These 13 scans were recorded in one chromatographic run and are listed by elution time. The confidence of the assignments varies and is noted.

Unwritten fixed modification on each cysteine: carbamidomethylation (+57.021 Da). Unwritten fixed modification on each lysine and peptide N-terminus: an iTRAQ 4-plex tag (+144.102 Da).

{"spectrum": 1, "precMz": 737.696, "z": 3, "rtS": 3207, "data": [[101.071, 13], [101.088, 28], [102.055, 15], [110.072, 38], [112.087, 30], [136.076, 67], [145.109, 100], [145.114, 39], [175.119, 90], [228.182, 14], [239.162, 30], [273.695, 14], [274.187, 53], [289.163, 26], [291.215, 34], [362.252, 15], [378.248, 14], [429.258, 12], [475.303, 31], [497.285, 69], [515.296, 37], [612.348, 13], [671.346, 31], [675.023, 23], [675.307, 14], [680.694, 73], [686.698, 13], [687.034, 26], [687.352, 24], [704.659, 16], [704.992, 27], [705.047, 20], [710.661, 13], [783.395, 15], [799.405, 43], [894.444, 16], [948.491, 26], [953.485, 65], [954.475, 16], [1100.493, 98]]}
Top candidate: VTST(ph)PQKPQAEQEENR isolated at M+1 55%; alternatively VTS(ph)TPQKPQAEQEENR isolated at M+1 15%; alternatively VT(ph)STPQKPQAEQEENR isolated at M+1 15%
These differ only in where the modification sits.
Measured neutral mass: 2210.066 Da (M+1 peak)
Fragment matches for the leading candidate: y1 = 175.119 | y2 = 289.163 | y5 = 675.307 | y9 = 1100.493 | y12^2+ = 799.405 | b4-H3PO4 = 515.296 | b5-H3PO4 = 612.348 | imm. Q = 101.071 | imm. E = 102.055 | imm. R-NH3 = 112.087 | tag ion = 145.109

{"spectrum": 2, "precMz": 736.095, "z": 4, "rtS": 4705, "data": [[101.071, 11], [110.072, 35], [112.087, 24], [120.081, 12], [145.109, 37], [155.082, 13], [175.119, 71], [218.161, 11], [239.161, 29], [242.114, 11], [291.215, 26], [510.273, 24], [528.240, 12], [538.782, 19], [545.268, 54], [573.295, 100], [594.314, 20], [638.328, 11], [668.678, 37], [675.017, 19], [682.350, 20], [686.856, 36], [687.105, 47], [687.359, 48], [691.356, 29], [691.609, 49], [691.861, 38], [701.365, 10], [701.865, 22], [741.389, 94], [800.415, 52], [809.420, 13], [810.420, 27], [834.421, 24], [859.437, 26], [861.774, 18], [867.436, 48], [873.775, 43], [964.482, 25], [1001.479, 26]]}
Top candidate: TGTFSPQRGS(ph)PTPSPRPGS(ph)PVPGSER isolated at M+1 85%; alternatively something else 15%
Intensity explained: 52%
Measured neutral mass: 2940.351 Da (M+1 peak)
Fragment matches: y1 = 175.119 | y5 = 545.268 | y7 = 741.389 | b5 = 638.328 | b8^2+ = 510.273 | b9^2+ = 538.782 | y5-NH3 = 528.240 | y9-H3PO4 = 867.436 | y10-H3PO4 = 964.482 | y14-H3PO4^2+ = 701.365 | y16-H3PO4^2+ = 800.415 | b10-H3PO4^2+ = 573.295 | a1 = 218.161 | internal PG = 155.082 | internal PGS = 242.114 | imm. Q = 101.071 | imm. R-NH3 = 112.087 | imm. F = 120.081 | tag ion = 145.109 | y14-H3PO4^2+ isotope = 701.865

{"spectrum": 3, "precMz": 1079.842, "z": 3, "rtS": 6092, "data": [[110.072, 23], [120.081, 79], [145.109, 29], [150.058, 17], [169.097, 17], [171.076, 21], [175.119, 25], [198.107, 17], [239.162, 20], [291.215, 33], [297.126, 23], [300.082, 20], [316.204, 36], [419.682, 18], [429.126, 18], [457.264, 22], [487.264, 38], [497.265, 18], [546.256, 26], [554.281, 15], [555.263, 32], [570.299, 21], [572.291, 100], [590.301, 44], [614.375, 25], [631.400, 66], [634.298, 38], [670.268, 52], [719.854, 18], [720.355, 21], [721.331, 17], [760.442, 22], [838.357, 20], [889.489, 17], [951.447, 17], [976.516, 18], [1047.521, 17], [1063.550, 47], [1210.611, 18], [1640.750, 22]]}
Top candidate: RSS(ph)DPALTGLSTSVSDNNFSSEEPSRK isolated at M+1 45%; alternatively RS(ph)SDPALTGLSTSVSDNNFSSEEPSRK isolated at M+1 45%
These differ only in where the modification sits.
Measured neutral mass: 3236.504 Da (M+1 peak)
Fragment matches for the leading candidate: y1 = 291.215 | y4 = 631.400 | y4^2+ = 316.204 | y5 = 760.442 | y6 = 889.489 | y7 = 976.516 | y8 = 1063.550 | y9 = 1210.611 | y11^2+ = 719.854 | y13 = 1640.750 | b4 = 670.268 | b6 = 838.357 | b6^2+ = 419.682 | b7 = 951.447 | b9^2+ = 555.263 | y4-NH3 = 614.375 | b3-H3PO4 = 457.264 | b4-H3PO4 = 572.291 | b9-H2O^2+ = 546.256 | internal PA = 169.097 | imm. F = 120.081 | tag ion = 145.109 | y11^2+ isotope = 720.355

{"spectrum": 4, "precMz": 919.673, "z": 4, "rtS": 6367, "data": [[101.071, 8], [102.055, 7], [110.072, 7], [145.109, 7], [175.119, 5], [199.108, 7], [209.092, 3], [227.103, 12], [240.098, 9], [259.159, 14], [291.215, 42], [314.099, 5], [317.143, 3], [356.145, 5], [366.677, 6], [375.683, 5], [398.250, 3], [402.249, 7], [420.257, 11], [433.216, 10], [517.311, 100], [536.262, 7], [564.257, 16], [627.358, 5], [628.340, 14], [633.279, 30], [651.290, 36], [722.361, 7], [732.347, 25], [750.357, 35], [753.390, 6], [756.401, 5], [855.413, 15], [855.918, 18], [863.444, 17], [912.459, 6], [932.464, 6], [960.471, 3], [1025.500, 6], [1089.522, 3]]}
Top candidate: SGSGMSVISSSSVDQRLPEEPSS(ph)EDEQQPEK isolated at M+1 45%; alternatively SGSGMSVISSSSVDQRLPEEPS(ph)SEDEQQPEK isolated at M+1 40%; alternatively something else 15%
These differ only in where the modification sits.
Measured neutral mass: 3674.663 Da (M+1 peak)
Fragment matches for the leading candidate: y1 = 291.215 | y2 = 420.257 | y3 = 517.311 | y3^2+ = 259.159 | b4 = 433.216 | b5 = 564.257 | b6 = 651.290 | b7 = 750.357 | b8 = 863.444 | b16^2+ = 855.413 | b20^2+ = 1089.522 | y2-H2O = 402.249 | y4-H2O = 627.358 | y4-NH3 = 628.340 | y5-NH3 = 756.401 | b6-H2O = 633.279 | b7-H2O = 732.347 | b9-H2O = 932.464 | a5 = 536.262 | a7 = 722.361 | internal PE-CO = 199.108 | internal PE-H2O = 209.092 | internal PE = 227.103 | internal PEE = 356.145 | internal QRL = 398.250 | imm. Q = 101.071 | imm. E = 102.055 | tag ion = 145.109 | b16^2+ isotope = 855.918

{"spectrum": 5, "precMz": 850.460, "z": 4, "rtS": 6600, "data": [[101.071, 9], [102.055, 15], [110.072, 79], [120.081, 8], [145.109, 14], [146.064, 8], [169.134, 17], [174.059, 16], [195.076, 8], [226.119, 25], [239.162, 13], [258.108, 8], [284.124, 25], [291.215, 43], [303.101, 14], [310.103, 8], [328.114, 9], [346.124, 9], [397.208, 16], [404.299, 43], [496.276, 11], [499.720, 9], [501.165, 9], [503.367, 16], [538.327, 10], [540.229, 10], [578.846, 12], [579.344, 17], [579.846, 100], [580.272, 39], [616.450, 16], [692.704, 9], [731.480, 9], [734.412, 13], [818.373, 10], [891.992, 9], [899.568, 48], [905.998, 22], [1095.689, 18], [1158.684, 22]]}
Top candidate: AEKGEKT(ph)PPDTELHQEPVPADLVLK isolated at M+1 85%; alternatively something else 15%
Intensity explained: 71%
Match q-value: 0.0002
Measured neutral mass: 3397.811 Da (M+1 peak)
Fragment matches: y1 = 291.215 | y2 = 404.299 | y3 = 503.367 | y4 = 616.450 | y5 = 731.480 | y7 = 899.568 | y9 = 1095.689 | b6^2+ = 538.327 | b7-H3PO4 = 1158.684 | b7-H3PO4^2+ = 579.846 | b10-H3PO4^2+ = 734.412 | b13-H3PO4^2+ = 905.998 | internal QE = 258.108 | internal PAD = 284.124 | internal DTE-H2O = 328.114 | internal DTE = 346.124 | internal PADL = 397.208 | internal PADLV = 496.276 | internal PPDTE = 540.229 | imm. Q = 101.071 | imm. E = 102.055 | imm. H = 110.072 | tag ion = 145.109

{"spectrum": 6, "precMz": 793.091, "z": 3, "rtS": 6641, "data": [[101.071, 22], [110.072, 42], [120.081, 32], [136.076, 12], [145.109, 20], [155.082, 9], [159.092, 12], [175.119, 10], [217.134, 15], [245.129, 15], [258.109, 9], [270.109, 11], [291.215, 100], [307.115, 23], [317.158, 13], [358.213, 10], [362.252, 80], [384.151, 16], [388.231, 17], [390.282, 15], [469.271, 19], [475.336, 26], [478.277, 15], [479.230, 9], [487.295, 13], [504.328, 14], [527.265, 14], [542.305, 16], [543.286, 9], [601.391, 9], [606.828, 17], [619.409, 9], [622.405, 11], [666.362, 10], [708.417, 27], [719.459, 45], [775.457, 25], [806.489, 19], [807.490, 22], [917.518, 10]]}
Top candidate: KTTSS(ph)PTQELQSPFLAK isolated at M+2 80%; alternatively KTTS(ph)SPTQELQSPFLAK isolated at M+2 10%
These differ only in where the modification sits.
Measured neutral mass: 2376.251 Da (M+2 peak)
Fragment matches for the leading candidate: y1 = 291.215 | y2 = 362.252 | y3 = 475.336 | y4 = 622.405 | y5 = 719.459 | y6 = 806.489 | y7-NH3 = 917.518 | b3-H2O = 601.391 | b5-H3PO4 = 775.457 | b5-H3PO4^2+ = 388.231 | b7-H2O^2+ = 527.265 | internal PF-CO = 217.134 | internal PF = 245.129 | internal QE = 258.109 | internal PFL = 358.213 | imm. Q = 101.071 | imm. F = 120.081 | tag ion = 145.109 | y6 isotope = 807.490

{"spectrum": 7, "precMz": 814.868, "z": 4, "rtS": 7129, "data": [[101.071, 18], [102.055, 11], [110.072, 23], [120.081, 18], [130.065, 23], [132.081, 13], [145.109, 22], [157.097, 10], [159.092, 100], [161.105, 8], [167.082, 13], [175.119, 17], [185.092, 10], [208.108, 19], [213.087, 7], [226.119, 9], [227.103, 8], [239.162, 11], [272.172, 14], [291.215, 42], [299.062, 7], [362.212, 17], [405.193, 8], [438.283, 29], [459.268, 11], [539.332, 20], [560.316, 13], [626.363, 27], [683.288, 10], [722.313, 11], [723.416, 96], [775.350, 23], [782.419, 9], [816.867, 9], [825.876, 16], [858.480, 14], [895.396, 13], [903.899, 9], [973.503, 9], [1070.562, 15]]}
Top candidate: MESTEENEDRLATSS(ph)PEQSWPSTFK isolated at M+2 65%; alternatively MESTEENEDRLATS(ph)SPEQSWPSTFK isolated at M+2 10%; alternatively MESTEENEDRLAT(ph)SSPEQSWPSTFK isolated at M+2 10%; alternatively something else 15%
These differ only in where the modification sits.
Measured neutral mass: 3255.443 Da (M+2 peak)
Fragment matches for the leading candidate: y1 = 291.215 | y2 = 438.283 | y3 = 539.332 | y4 = 626.363 | y5 = 723.416 | y5^2+ = 362.212 | b2 = 405.193 | b5 = 722.313 | b10^2+ = 683.288 | b12^2+ = 775.350 | b13^2+ = 825.876 | b13-H2O^2+ = 816.867 | b15-H3PO4^2+ = 903.899 | internal PS-CO = 157.097 | internal PS-H2O = 167.082 | internal PS = 185.092 | internal PE = 227.103 | imm. Q = 101.071 | imm. E = 102.055 | imm. F = 120.081 | imm. W = 159.092 | tag ion = 145.109

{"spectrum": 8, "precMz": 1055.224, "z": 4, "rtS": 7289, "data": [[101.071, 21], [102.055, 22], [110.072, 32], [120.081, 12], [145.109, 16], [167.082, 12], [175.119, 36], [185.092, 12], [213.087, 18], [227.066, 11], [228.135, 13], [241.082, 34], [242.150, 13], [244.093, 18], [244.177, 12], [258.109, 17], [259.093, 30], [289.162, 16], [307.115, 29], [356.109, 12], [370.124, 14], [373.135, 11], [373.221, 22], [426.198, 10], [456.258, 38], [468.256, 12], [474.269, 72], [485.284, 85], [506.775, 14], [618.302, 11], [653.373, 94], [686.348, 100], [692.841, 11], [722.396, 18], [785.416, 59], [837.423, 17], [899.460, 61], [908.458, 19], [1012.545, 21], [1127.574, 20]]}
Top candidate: VETPDVNLDQEEEIQM(ox)ETDEGQGGVNGHADS(ph)PAPVNR isolated at M+1 60%; alternatively VETPDVNLDQEEEIQM(ox)ETDEGQGGVN(deam)GHADS(ph)PAPVNR 25%; alternatively something else 15%
The extra dalton could be deamidation or an isotope peak.
Measured neutral mass: 4216.867 Da (M+1 peak)
Fragment matches for the leading candidate: y1 = 175.119 | y2 = 289.162 | y4 = 485.284 | y6 = 653.373 | b1 = 244.177 | b2 = 373.221 | b3 = 474.269 | b5 = 686.348 | b6 = 785.416 | b7 = 899.460 | b8 = 1012.545 | b9 = 1127.574 | y4-NH3 = 468.256 | y7-H3PO4 = 722.396 | y8-H3PO4 = 837.423 | y9-H3PO4 = 908.458 | b3-H2O = 456.258 | internal PD-CO = 185.092 | internal PD = 213.087 | internal NL = 228.135 | internal EE-H2O = 241.082 | internal IQ = 242.150 | internal DQ = 244.093 | internal QE = 258.109 | internal EE = 259.093 | internal DQE = 373.135 | internal PDVN = 426.198 | imm. Q = 101.071 | imm. E = 102.055 | imm. H = 110.072 | tag ion = 145.109

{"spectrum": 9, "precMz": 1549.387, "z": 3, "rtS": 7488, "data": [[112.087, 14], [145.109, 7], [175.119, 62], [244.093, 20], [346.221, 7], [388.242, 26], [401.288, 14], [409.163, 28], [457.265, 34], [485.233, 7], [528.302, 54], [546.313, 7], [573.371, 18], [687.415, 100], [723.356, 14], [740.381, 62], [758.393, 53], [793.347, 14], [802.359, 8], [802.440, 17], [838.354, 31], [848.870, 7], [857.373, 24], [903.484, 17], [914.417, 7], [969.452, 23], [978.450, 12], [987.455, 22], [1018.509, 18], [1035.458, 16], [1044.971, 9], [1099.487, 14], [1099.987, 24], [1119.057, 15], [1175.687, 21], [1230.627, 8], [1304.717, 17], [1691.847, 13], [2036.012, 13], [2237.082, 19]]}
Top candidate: SRS(ph)APDGGDEETQEQLQDQIAESGSIEEEEKTDNATLLR isolated at M+2 70%; alternatively SRSAPDGGDEET(ph)QEQLQDQIAESGSIEEEEKTDNATLLR isolated at M+2 20%
These differ only in where the modification sits.
Measured neutral mass: 4645.139 Da (M+2 peak)
Fragment matches for the leading candidate: y1 = 175.119 | y3 = 401.288 | y5 = 573.371 | y6 = 687.415 | y7 = 802.440 | y8 = 903.484 | y9 = 1175.687 | y10 = 1304.717 | y13 = 1691.847 | y17 = 2036.012 | y17^2+ = 1018.509 | b2 = 388.242 | b6 = 838.354 | y21-NH3^2+ = 1230.627 | b3-H3PO4 = 457.265 | b4-H3PO4 = 528.302 | b6-H3PO4 = 740.381 | b9-H3PO4 = 969.452 | b9-H3PO4^2+ = 485.233 | b14-H3PO4^2+ = 793.347 | b15-H3PO4^2+ = 857.373 | b18-H3PO4^2+ = 1035.458 | b19-H3PO4^2+ = 1099.487 | internal QD = 244.093 | imm. R-NH3 = 112.087 | tag ion = 145.109 | b19-H3PO4^2+ isotope = 1099.987

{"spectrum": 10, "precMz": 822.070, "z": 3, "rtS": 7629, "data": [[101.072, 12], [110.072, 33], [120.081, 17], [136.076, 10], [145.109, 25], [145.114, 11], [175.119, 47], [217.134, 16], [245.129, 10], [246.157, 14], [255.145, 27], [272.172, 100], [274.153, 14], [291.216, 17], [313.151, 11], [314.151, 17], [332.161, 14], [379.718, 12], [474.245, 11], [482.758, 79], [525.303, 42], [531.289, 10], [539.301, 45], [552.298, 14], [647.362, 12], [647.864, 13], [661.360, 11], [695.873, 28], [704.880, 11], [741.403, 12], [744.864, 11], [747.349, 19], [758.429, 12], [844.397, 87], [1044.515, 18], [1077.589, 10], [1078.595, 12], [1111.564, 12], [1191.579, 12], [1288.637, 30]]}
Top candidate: ELTNRHS(ph)LPFSLPSQMEPR isolated at M+1 99%
Intensity explained: 80%
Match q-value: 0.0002
Measured neutral mass: 2463.188 Da (M+1 peak)
Fragment matches: y1 = 175.119 | y2 = 272.172 | y6 = 747.349 | y7 = 844.397 | y9 = 1044.515 | y10 = 1191.579 | y11 = 1288.637 | b1 = 274.153 | b5 = 758.429 | b5^2+ = 379.718 | y2-NH3 = 255.145 | b5-NH3 = 741.403 | b7-H3PO4^2+ = 482.758 | b8-H3PO4 = 1077.589 | b8-H3PO4^2+ = 539.301 | b10-H3PO4^2+ = 661.360 | b11-H3PO4^2+ = 704.880 | b11-H2O^2+ = 744.864 | a1 = 246.157 | internal PF-CO = 217.134 | internal PF = 245.129 | internal PSQ = 313.151 | internal PFS-H2O = 314.151 | internal PFS = 332.161 | imm. Q = 101.072 | imm. H = 110.072 | imm. F = 120.081 | tag ion = 145.109 | b8-H3PO4 isotope = 1078.595

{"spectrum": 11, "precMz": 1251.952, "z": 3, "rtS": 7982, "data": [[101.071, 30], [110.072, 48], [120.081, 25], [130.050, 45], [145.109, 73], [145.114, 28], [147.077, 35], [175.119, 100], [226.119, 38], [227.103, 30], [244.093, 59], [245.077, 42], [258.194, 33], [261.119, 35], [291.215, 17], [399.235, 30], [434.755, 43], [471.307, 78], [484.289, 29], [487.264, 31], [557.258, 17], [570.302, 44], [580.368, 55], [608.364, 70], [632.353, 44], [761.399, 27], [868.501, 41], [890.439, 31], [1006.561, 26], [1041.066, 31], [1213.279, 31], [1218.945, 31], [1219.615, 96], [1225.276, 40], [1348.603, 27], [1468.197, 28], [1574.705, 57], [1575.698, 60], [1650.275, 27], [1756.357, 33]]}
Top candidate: IVNHLEKESQEFLRS(ph)PEAEEEEEQVMVR isolated at M+1 90%
Intensity explained: 53%
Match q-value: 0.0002
Measured neutral mass: 3752.834 Da (M+1 peak)
Fragment matches: y1 = 175.119 | y5 = 632.353 | y6 = 761.399 | y7 = 890.439 | y11 = 1348.603 | y13 = 1574.705 | b1 = 258.194 | b3 = 471.307 | b4 = 608.364 | b14^2+ = 1006.561 | y4-NH3 = 487.264 | b15-H3PO4^2+ = 1041.066 | a4 = 580.368 | p-H3PO4^3+ = 1218.945 | imm. Q = 101.071 | imm. H = 110.072 | imm. F = 120.081 | tag ion = 145.109 | y13 isotope = 1575.698

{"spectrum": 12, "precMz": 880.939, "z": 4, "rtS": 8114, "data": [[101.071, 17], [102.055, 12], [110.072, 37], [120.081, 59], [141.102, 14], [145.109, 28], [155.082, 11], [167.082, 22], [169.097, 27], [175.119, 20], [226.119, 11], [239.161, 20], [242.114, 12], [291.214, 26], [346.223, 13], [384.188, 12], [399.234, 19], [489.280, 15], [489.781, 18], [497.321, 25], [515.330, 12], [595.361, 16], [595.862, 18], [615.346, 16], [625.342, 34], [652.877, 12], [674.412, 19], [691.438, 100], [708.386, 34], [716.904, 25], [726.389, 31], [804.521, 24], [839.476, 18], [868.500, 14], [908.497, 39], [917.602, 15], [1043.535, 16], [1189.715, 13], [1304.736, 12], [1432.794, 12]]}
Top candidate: PGPTQTLS(ph)PN(deam)GENNNDIIQDNGTIIPFRK isolated at M+1 50%; alternatively PGPTQTLS(ph)PNGENNN(deam)DIIQDNGTIIPFRK isolated at M+1 10%; alternatively PGPTQTLS(ph)PNGEN(deam)NNDIIQDNGTIIPFRK isolated at M+1 10%; alternatively PGPTQTLS(ph)PNGENN(deam)NDIIQDNGTIIPFRK isolated at M+1 10%; alternatively something else 20%
Measured neutral mass: 3519.727 Da (M+1 peak)
Fragment matches for the leading candidate: y1 = 291.214 | y4 = 691.438 | y4^2+ = 346.223 | y5 = 804.521 | y6 = 917.602 | y9 = 1189.715 | y9^2+ = 595.361 | y10 = 1304.736 | y10^2+ = 652.877 | y11 = 1432.794 | y11^2+ = 716.904 | b5 = 625.342 | b6 = 726.389 | b7 = 839.476 | y4-NH3 = 674.412 | b6-H2O = 708.386 | b8-H3PO4 = 908.497 | internal GP = 155.082 | internal GPTQ = 384.188 | imm. Q = 101.071 | imm. E = 102.055 | imm. F = 120.081 | tag ion = 145.109 | y9^2+ isotope = 595.862

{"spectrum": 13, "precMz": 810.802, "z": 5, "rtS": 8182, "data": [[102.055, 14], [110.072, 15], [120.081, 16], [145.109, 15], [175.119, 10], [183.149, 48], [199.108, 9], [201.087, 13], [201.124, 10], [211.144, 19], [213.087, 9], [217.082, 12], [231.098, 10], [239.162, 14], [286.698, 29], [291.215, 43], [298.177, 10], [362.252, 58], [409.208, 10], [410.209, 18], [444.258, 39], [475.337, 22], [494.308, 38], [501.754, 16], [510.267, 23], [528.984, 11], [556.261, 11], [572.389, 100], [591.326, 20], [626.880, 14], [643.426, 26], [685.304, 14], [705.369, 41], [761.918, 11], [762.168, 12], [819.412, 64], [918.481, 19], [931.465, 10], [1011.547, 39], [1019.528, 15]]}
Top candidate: VAEFNNVTPLSEEEVTSVKDM(ox)S(ph)PSAETEAPLAK isolated at M+2 30%; alternatively VAEFNNVTPLSEEEVTSVKDM(ox)SPSAET(ph)EAPLAK isolated at M+2 30%; alternatively VAEFNNVTPLSEEEVTSVKDM(ox)SPS(ph)AETEAPLAK isolated at M+2 10%; alternatively VAEFNNVTPLS(ph)EEEVTSVKDM(ox)SPSAETEAPLAK isolated at M+2 5%; alternatively something else 25%
These differ only in where the modification sits.
Measured neutral mass: 4048.974 Da (M+2 peak)
Fragment matches for the leading candidate: y1 = 291.215 | y2 = 362.252 | y3 = 475.337 | y4 = 572.389 | y4^2+ = 286.698 | y5 = 643.426 | b3 = 444.258 | b4 = 591.326 | b5 = 705.369 | b6 = 819.412 | b7 = 918.481 | b8 = 1019.528 | internal PL-CO = 183.149 | internal TP = 199.108 | internal AE = 201.087 | internal VT = 201.124 | internal PL = 211.144 | internal ET-H2O = 213.087 | internal SE = 217.082 | internal ET = 231.098 | internal VTP = 298.177 | internal PLSEE = 556.261 | internal PLSEEE = 685.304 | imm. E = 102.055 | imm. F = 120.081 | tag ion = 145.109

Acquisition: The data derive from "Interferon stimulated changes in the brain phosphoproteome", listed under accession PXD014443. The sample under study is from Mus musculus. Sample details: material: primary astrocytes; extract: singly phosphorylated peptides; fraction: 2. Proteins were subjected to digestion with trypsin. Spectrometer: Q Exactive.